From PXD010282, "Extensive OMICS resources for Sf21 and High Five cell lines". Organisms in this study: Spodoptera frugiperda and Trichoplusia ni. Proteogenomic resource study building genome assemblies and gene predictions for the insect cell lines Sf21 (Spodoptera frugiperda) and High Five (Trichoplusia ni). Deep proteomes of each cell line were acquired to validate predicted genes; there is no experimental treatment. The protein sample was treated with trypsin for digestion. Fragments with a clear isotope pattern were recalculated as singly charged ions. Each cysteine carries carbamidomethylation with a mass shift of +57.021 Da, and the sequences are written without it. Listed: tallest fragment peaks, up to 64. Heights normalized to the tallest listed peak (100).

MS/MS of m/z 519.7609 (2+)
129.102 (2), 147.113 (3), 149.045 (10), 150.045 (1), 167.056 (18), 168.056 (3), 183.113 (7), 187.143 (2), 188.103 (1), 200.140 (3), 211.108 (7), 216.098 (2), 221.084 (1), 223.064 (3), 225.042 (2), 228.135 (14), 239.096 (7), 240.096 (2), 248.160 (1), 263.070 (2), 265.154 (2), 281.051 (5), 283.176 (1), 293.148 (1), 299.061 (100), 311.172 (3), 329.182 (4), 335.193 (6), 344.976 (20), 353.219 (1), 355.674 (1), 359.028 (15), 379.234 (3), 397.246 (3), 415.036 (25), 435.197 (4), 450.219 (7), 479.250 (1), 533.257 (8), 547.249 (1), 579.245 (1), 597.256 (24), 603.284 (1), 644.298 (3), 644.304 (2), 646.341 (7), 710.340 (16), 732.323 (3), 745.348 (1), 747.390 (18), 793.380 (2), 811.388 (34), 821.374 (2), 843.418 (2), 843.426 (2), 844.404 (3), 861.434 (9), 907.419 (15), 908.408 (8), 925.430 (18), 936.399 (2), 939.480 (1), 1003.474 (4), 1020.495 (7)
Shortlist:
- LNTIM[+15.9949]DSTK (99%)
PTMs: oxidation on M5
Formula: C42H75N11O17S
Calculated monoisotopic mass: 1037.5063 Da
Explained intensity: 43%
Order not shown by the fragments: none
Identified fragments:
mz,ion
129.10,y1-H2O
147.11,y1
200.14,a2
211.11,b2-NH3
228.14,b2
248.16,y2
311.17,b3-H2O
329.18,b3
335.19,y3
355.67,y6 2+
450.22,y4
533.26,y5-CH4SO
579.25,y5-H2O
597.26,y5
646.34,y6-CH4SO
710.34,y6
747.39,y7-CH4SO
793.38,y7-H2O
811.39,y7
861.43,y8-CH4SO
907.42,y8-H2O
908.41,y8-NH3
925.43,y8